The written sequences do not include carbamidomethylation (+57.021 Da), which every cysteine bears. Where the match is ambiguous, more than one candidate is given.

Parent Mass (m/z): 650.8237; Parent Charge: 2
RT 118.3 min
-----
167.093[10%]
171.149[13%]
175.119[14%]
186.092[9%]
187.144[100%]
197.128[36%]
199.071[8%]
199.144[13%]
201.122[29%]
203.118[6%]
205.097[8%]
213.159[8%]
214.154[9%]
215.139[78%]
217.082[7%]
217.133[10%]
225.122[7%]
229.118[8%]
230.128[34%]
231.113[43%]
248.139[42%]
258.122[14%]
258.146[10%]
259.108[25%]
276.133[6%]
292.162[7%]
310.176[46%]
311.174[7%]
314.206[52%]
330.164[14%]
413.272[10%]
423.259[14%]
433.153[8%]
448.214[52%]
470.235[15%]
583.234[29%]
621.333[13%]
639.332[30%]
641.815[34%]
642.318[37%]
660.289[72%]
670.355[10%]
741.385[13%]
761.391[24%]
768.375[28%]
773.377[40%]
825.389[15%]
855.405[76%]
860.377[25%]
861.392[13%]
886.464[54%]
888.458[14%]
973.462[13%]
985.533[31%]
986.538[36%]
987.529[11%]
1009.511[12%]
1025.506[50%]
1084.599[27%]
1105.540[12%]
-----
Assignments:
248.139  a2
258.122  b2-18
258.146  internal GLS
259.108  b2-17
276.133  b2
292.162  y2-18
310.176  y2
330.164  internal LSE
423.259  y3
433.153  internal SESE
639.332  y5
641.815  precursor-18^2
642.318  precursor-18^2+i
768.375  y6
855.405  y7
860.377  b8-18
973.462  b9-18
1025.506  y9
Top hit: QFGLSESELYK
Probability: 0.99
Explained intensity: 32% | Backbone bonds with an ion: 6 of 10 | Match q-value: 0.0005 | Protein: Polyphosphate kinase (ppk, P0DP44) | Residues: 281-291 | Neutral mass: 1299.633 Da | Order taken from the database: Q1-F2, G3-L4, S7-E8, Y10-K11
Probable co-eluting peptide: TIVVILPDSGER (2+, m/z 649.87): y1 175.119, b2 215.139, b3 314.206, b4 413.272, y4 448.214, y6 660.289, y7 773.377, y8 886.464, y9 985.533, y10 1084.599

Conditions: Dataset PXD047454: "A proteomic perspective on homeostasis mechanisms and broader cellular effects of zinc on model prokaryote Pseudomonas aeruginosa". Sample source (organism): Pseudomonas aeruginosa PAO1. Enzyme: trypsin. Instrument: Q Exactive.